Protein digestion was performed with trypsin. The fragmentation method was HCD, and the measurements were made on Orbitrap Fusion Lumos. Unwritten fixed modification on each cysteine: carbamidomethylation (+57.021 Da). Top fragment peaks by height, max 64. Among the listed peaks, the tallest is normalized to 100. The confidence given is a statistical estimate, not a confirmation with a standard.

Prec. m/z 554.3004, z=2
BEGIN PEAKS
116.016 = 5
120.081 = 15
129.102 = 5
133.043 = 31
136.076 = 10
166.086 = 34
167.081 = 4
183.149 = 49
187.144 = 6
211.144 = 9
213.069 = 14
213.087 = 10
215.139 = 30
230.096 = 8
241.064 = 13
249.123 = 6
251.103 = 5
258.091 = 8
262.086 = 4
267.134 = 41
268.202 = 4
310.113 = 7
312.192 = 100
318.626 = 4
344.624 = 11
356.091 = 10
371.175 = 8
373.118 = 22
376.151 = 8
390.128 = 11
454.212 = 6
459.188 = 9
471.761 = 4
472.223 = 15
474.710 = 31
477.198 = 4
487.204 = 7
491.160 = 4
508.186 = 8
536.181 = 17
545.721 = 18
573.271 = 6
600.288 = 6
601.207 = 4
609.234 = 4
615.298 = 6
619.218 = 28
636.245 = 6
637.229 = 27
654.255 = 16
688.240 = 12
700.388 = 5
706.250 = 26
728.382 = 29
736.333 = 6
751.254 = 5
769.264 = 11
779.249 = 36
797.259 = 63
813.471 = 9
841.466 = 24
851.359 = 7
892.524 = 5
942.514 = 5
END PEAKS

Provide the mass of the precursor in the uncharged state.
1106.586 Da, calculated as (m/z − 1.00728) × 2.

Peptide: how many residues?
9 residues long.

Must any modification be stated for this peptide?
No, there is none to report.

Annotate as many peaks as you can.
166.086 = y1; 267.134 = y2; 615.298 = b5; 728.382 = b6; 841.466 = b7; 942.514 = b8; 471.761 = b8 2+; 249.123 = y2-H2O; 700.388 = a6; 813.471 = a7; 120.081 = F immonium

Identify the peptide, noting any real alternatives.
KIEDELITF
Assignment confidence: 95%

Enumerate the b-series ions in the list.
b5, b6, b7 and b8.

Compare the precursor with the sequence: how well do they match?
The theoretical m/z is 554.3002, which gives an error of +0.3 ppm.

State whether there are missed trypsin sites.
It contains 1, located after K1.

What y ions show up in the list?
y1 and y2.